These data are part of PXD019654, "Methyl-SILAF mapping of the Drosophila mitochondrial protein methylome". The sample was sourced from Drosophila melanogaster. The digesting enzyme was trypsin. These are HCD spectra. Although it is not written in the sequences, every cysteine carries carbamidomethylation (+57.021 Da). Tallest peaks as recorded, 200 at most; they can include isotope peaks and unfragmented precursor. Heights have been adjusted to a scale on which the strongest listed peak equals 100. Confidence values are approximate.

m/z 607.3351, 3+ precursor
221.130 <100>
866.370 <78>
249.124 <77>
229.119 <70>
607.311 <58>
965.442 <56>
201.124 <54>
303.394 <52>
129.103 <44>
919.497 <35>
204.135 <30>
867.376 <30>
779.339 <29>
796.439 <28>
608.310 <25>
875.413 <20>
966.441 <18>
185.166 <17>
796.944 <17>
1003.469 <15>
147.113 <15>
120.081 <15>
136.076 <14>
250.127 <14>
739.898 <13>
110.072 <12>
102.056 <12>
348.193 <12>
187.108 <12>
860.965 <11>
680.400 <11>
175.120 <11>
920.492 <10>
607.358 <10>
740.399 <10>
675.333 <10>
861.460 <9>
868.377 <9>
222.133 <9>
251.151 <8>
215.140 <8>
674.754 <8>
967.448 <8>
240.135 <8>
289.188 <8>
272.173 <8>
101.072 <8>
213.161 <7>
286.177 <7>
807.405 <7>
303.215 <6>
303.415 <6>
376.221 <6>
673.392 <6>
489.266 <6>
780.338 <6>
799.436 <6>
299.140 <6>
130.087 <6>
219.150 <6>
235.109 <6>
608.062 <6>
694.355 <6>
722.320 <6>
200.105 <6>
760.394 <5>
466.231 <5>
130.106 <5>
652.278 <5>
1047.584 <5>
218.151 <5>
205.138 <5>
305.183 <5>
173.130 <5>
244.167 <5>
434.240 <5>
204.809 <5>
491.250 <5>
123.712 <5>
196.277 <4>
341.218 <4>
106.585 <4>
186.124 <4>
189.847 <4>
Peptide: VEISSEKKPVKEFN[+0.9840]GK
Confidence: very high
Modifications: deamidation on N14; Elemental formula: C81H134N20O27; Monoisotopic mass: 1818.9727 Da; Explained intensity: 31%; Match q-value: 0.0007
Peak assignments: imm E at 102.056, imm F at 120.081, y_1-H2O at 129.103, y_1-NH3 at 130.087, y_1-H2O+i at 130.106, y_1 at 147.113, y_2-H2O at 186.124, y_2-NH3 at 187.108, a_2 at 201.124, y_2 at 204.135, y_2+i at 205.138, b_2 at 229.119, y_4 at 466.231, y_13(2+) at 739.898, y_13(2+)+i at 740.399, y_14(2+) at 796.439, y_14(2+)+i at 796.944, y_15(2+) at 860.965, y_15(2+)+i at 861.460, y_8 at 919.497, y_8+i at 920.492, y_9 at 1047.584